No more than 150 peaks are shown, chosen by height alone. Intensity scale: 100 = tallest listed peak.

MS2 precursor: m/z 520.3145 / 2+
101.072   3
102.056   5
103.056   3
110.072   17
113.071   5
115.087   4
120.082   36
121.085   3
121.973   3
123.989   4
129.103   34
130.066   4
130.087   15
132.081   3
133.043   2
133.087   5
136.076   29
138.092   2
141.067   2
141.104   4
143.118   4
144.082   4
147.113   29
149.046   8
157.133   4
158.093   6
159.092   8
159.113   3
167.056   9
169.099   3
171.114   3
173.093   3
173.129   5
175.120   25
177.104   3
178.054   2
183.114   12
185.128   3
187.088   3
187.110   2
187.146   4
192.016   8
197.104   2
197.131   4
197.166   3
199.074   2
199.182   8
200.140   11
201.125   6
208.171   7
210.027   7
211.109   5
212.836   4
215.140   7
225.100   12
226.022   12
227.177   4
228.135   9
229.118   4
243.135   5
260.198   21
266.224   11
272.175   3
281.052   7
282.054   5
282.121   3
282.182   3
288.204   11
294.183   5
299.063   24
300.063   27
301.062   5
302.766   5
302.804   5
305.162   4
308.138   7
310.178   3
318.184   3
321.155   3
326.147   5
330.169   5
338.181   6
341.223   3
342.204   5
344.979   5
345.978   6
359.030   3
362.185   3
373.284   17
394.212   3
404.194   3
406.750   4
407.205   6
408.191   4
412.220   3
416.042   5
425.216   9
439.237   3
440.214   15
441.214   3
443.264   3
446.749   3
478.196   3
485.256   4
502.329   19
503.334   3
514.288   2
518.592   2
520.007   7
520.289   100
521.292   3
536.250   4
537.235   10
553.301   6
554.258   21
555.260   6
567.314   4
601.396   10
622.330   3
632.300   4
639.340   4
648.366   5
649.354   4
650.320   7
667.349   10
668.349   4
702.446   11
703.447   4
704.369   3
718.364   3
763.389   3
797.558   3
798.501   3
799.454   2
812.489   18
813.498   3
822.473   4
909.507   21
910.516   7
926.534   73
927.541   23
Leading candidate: none found

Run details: Organisms in this study: Mus musculus and Rattus norvegicus. Cleavage enzyme: trypsin. Fragmentation was carried out by HCD.